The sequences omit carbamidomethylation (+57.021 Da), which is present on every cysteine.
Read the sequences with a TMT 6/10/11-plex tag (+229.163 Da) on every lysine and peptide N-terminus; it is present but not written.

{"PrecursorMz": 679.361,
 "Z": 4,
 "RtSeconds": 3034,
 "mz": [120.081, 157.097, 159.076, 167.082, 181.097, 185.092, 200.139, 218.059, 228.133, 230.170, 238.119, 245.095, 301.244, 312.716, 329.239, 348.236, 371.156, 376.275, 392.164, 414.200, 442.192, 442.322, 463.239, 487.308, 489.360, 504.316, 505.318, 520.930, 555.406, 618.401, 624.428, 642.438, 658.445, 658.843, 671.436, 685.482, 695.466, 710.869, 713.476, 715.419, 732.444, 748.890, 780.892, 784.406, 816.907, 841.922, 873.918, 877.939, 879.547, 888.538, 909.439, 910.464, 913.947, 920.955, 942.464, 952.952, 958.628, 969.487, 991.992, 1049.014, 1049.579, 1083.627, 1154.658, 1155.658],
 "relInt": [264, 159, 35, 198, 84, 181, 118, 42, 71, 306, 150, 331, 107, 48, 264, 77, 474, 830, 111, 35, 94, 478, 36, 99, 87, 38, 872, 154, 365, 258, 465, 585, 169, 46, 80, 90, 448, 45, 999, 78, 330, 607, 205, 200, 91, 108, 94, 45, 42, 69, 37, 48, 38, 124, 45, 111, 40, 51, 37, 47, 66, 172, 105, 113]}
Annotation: no ion series assigned
Call: no reliable match
Measured neutral mass: 2713.415 Da

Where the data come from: Biological source: Eriocheir sinensis. Recorded for this sample: material: androgenic gland. The digest was prepared with trypsin. Instrument: Q Exactive HF, HCD.